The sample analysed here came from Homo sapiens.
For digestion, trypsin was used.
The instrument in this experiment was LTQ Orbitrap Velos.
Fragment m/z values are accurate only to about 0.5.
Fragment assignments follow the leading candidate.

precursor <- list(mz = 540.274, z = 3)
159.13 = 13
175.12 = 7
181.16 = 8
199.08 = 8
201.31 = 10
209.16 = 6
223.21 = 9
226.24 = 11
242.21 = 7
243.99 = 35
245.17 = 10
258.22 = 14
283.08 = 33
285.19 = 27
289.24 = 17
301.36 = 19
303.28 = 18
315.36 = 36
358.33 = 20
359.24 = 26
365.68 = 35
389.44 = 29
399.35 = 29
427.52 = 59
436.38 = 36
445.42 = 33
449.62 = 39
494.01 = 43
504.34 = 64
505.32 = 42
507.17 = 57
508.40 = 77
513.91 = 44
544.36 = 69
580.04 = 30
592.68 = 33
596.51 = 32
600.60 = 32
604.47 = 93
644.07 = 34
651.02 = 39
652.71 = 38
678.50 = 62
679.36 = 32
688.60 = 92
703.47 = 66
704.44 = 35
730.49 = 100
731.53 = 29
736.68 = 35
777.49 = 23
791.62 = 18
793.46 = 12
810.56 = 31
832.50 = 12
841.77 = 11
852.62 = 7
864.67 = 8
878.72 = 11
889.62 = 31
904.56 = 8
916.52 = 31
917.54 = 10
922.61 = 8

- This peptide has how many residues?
  It has 14 residues.

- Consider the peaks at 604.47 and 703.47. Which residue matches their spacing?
  Difference 99.00, in line with valine (V) (residue mass 99.07).

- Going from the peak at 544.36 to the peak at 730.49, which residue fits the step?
  The difference is 186.13, which corresponds to tryptophan (W), residue mass 186.08.

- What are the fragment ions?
  Imm-W	159.13
b2-H2O or y2-H2O	226.24
y3	315.36
b8++	445.42
y8++	508.40
y5	544.36
b6	604.47
b11++	652.71
y12++ or b12++	688.60
b7	703.47
b7 isotope	704.44
y6	730.49
y6 isotope	731.53
b8	889.62
y7	916.52
y7 isotope	917.54

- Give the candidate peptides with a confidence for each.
  KDSSSVVE(cam)WTQAPK (prob. 90%)

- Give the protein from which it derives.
  TBC1 domain family member 15 (TBC1D15, Q8TC07), residues 68 to 81.